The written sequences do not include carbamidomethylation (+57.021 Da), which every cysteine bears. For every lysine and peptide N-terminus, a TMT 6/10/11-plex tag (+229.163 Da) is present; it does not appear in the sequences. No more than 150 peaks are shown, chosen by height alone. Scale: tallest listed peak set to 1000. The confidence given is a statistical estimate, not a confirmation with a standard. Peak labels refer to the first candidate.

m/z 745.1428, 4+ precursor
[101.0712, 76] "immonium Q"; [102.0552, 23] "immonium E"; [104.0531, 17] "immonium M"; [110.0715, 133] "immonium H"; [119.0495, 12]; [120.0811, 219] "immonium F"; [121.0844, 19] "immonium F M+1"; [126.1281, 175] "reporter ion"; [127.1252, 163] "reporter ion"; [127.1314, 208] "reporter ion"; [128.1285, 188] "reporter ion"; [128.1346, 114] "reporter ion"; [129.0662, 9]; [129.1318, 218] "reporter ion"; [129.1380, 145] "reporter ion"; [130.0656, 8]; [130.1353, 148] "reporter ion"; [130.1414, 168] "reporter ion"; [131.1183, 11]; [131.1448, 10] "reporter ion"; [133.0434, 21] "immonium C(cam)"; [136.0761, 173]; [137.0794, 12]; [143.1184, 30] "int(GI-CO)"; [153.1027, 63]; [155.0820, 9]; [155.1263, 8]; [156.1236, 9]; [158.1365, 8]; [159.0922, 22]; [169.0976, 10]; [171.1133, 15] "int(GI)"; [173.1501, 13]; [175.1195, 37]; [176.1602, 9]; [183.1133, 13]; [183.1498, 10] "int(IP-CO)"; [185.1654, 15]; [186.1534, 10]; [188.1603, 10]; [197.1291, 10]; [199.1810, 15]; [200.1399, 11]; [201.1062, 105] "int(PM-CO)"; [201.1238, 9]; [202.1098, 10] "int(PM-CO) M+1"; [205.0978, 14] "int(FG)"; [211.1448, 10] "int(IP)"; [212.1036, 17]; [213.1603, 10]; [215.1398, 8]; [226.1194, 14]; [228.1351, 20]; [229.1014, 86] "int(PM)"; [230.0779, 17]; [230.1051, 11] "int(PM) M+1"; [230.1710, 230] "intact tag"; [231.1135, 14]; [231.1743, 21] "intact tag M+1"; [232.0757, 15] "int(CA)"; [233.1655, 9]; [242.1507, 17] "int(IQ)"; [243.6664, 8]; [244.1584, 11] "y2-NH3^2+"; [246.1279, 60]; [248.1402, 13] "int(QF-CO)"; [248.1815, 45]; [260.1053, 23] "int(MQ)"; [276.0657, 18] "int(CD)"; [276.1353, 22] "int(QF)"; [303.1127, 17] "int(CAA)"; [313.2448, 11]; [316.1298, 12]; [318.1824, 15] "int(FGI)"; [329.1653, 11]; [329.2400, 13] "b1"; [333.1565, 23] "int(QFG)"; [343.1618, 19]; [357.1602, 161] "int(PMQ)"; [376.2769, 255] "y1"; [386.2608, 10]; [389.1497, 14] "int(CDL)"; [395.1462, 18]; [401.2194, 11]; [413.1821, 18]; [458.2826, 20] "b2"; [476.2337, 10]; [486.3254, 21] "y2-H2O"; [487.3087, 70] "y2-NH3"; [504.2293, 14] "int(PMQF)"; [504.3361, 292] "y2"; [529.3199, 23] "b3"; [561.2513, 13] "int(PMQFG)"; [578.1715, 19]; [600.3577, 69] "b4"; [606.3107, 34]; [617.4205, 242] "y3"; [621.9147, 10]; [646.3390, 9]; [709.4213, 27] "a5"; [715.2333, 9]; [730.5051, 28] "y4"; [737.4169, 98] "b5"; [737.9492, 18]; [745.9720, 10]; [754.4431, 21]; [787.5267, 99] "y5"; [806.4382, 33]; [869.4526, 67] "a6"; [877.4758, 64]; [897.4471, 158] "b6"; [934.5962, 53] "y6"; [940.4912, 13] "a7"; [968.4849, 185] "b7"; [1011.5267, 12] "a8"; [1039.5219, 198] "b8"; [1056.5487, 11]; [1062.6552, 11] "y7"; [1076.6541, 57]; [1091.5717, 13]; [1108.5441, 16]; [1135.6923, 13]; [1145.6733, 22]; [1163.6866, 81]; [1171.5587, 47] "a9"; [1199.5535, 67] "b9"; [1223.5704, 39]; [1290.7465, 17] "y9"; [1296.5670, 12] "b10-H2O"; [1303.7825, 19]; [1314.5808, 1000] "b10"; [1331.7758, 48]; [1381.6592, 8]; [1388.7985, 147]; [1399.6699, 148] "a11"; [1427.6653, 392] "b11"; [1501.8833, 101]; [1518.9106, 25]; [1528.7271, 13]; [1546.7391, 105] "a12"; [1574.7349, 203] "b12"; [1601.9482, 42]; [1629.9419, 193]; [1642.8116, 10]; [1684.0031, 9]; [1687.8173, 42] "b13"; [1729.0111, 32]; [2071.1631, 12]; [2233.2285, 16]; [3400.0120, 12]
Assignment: VEAAHCAACDLFIPMQFGIIQK
Match confidence: 99%
Other candidates: none in contention
Explained intensity: 78%; Bond coverage: 20 of 21; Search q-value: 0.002; Protein's organism: Homo sapiens

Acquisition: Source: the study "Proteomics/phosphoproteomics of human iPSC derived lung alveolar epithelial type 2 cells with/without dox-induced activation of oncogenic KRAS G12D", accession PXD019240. Organism of origin: Homo sapiens. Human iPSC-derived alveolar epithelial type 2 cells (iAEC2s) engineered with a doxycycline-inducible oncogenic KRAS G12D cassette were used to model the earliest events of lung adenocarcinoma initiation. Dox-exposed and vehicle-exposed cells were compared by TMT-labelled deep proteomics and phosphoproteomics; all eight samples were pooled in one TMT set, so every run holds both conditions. Experimental condition: strain: iPSC line with NKX2-1 GFP and SFTPC tdTomato reporters; material: iPSC-derived alveolar epithelial type 2 cells; genotype: doxycycline-inducible KRAS G12D in AAVS1; extract: whole proteome; tmt mix: doxycycline vs vehicle. Protease for the digest: trypsin. The mass spectrometer used for acquisition was Q Exactive HF-X. Where isotope peaks gave a fragment's charge, it was converted to its singly charged m/z.